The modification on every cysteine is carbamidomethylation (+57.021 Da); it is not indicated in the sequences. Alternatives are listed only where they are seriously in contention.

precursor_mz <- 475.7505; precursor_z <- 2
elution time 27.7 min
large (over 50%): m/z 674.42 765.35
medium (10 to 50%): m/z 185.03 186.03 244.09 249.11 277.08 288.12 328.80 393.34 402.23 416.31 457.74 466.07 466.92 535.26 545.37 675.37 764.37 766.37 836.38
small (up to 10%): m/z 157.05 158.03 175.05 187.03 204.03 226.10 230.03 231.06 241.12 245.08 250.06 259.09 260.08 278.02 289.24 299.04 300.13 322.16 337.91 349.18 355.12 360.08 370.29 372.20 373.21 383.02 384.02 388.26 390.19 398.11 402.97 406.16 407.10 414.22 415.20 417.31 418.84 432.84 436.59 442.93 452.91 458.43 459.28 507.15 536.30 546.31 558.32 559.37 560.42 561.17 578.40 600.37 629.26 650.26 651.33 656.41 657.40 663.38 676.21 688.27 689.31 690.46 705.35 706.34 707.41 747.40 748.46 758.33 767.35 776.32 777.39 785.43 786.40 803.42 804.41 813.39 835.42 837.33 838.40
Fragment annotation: 157.05 y1-H2O+; 175.05 y1+; 249.11 a2+; 277.08 b2+; 288.12 y2+; 328.80 y5-H2O++; 393.34 y6-H2O++; 402.23 y6++; 406.16 b3+; 407.10 b3+ iso1; 416.31 y3+; 417.31 y3+ iso1; 466.92 p-H2O++; 535.26 b4+; 536.30 b4+ iso1; 545.37 y4+; 546.31 y4+ iso1; 656.41 y5-H2O+; 663.38 b5+; 674.42 y5+; 675.37 y5+ iso1; 776.32 b6+; 777.39 b6+ iso1; 803.42 y6+; 804.41 y6+ iso1
Hits:
1. FEEEKLR [0.99]
Modified residues: none; Theoretical neutral mass: 949.4869 Da; Bond coverage: 6 of 6; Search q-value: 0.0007; Protein: DhaL domain-containing protein (HNR31_000802, A0A7V9Z4Q5); Location: 251-257; Organism: Thermaerobacillus caldiproteolyticus; Neutral mass: 949.486 Da; Order not fixed by the main ion series: none

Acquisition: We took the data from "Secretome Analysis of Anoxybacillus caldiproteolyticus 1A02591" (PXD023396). The sample analysed here came from Thermaerobacillus caldiproteolyticus. The sample: strain: 1A02591; material: culture supernatant (secretome); medium: casein medium (0.3% casein, 0.2% yeast extract, artificial seawater, pH 7.5); time: 12 h growth at 55°C; extract: TCA/acetone precipitated proteins, trypsin digest; genome: JAEILW000000000. Digestion enzyme: trypsin. Mass spectrometer LTQ Orbitrap Elite, fragmentation CID. Fragment tolerance: 0.5 m/z.